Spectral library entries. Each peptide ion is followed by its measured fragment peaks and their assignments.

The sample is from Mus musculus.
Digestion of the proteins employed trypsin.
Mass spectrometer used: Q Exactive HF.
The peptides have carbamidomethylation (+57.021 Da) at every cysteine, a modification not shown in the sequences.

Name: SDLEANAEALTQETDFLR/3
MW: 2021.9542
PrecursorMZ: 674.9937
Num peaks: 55
101.072 23 imm. Q
102.056 28 imm. E
102.865 11
119.082 14
120.081 100 imm. F
120.090 18
129.103 23
130.066 15
136.076 46
139.858 12
141.102 13
155.081 14
157.061 23
157.134 15
159.092 19
175.120 69 y1
185.248 13
186.088 29
187.146 17
197.131 13
199.181 43
201.087 17
201.124 27
203.067 24 b2
211.145 14
212.102 14
215.140 31
218.689 47
218.715 80
227.176 18
230.116 19
243.134 24
246.156 20
257.914 12
272.092 14
272.125 18 internal AEA
296.199 13
315.131 15 internal EAN
360.202 21
413.823 14
435.274 31 y3
445.197 17 b4
550.299 29 y4
621.766 12
651.346 51 y5
716.364 19
780.385 63 y6
829.443 18
890.429 18 y7-H2O
891.426 19 y7-NH3
901.369 15
908.439 44 y7
909.453 21
942.530 22
1009.487 48 y8
P(correct): 99%

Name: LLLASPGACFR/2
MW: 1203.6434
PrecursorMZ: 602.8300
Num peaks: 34
101.071 32
102.055 22
105.226 11
108.104 12
110.072 33
110.708 13
120.081 59 imm. F
129.102 41
130.086 16
136.076 48
139.509 12
142.086 25
147.114 31
155.081 16 internal PG
157.134 22 internal LA-CO
157.353 12
173.128 20
175.119 46 y1
185.128 17 internal LA
185.165 19
199.181 90 a2
201.123 43
219.020 100
227.175 76 b2
229.119 15
263.138 24
288.203 21
299.184 13
486.204 18
662.377 12
707.328 56 y6
794.360 46 y7
865.393 49 y8
978.482 40 y9
P(correct): 99%

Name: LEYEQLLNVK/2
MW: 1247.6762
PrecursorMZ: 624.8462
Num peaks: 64
101.071 15 imm. Q
102.056 20 imm. E
110.072 17
120.081 26
129.103 37 y1-H2O
130.087 18 y1-NH3
136.076 65 imm. Y
136.087 6
141.102 7
142.086 9
147.113 24 y1
156.077 35
157.097 6
159.114 14
167.056 6
169.098 7
171.113 7
175.119 8
183.113 5
185.129 9
185.165 8
187.144 11
197.128 6
199.180 6
201.123 7
215.139 100 a2
218.855 35
225.043 15
239.095 22
240.134 10
243.134 61 b2
244.133 6
246.181 8 y2
258.145 10
265.119 15 internal EY-CO
269.160 8
276.167 9
284.198 8
293.114 12 internal EY
295.104 6
299.062 8
327.203 5 internal LNV
341.210 6
355.235 19 internal QLL
356.238 21
360.226 22 y3
406.201 5 b3
421.173 9 internal YEQ
473.308 17 y4
534.253 6 internal YEQL
586.391 15 y5
596.387 6
606.379 7
608.285 8
697.417 11 y6-NH3
714.453 18 y6
843.498 21 y7
844.482 6
963.507 8
1006.553 46 y8
1008.549 6
1118.590 5 y9-NH3
1135.595 10 y9
1234.671 5
P(correct): 99%